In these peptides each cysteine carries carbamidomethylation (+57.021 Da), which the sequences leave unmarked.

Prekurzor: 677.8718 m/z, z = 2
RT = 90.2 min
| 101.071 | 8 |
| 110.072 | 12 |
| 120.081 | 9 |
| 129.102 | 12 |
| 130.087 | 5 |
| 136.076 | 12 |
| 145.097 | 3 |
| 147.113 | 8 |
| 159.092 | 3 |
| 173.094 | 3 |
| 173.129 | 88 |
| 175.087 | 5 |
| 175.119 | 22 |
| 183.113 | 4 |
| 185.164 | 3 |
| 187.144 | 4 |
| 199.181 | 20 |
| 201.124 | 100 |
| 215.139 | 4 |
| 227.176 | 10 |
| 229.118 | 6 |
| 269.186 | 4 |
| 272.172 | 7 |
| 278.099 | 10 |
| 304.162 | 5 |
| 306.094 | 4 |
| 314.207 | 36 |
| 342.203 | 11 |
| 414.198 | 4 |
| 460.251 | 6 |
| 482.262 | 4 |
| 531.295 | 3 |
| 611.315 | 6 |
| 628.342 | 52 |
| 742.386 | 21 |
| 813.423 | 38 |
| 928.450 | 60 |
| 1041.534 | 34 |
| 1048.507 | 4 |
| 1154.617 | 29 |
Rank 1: TVLLDANPAGVER - 99%
Chemical formula: C58H99N17O20 | Monoisotopic mass: 1353.7252 Da | Precursor error: +2.8 ppm | Bond coverage: 10 of 12 | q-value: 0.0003 | Source protein: Trifunctional enzyme subunit alpha, mitochondrial (ech-1.2, Q9GYT0) | Protein positions: 404-416 | Precursor neutral mass: 1353.729 Da
Interpreted peaks: 201.12 (b(2)+), 173.13 (a(2)+), 928.45 (y(9)+), 628.34 (y(6)+), 813.42 (y(8)+), 314.21 (b(3)+), 1041.53 (y(10)+), 1154.62 (y(11)+), 175.12 (y(1)+), 742.39 (y(7)+), 199.18 (int LL-CO), 342.20 (int LLD), 227.18 (int LL), 460.25 (y(4)+), 611.32 (y(6)-NH3+), 229.12 (int LD), 304.16 (y(2)+), 414.20 (int LDAN), 183.11 (b(2)-H2O+), 531.30 (y(5)+)

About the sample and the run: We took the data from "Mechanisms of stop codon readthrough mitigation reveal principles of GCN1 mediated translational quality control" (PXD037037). The study covers Caenorhabditis elegans and Homo sapiens. The enzyme used for digestion was trypsin. Run on Q Exactive HF, fragmented with HCD.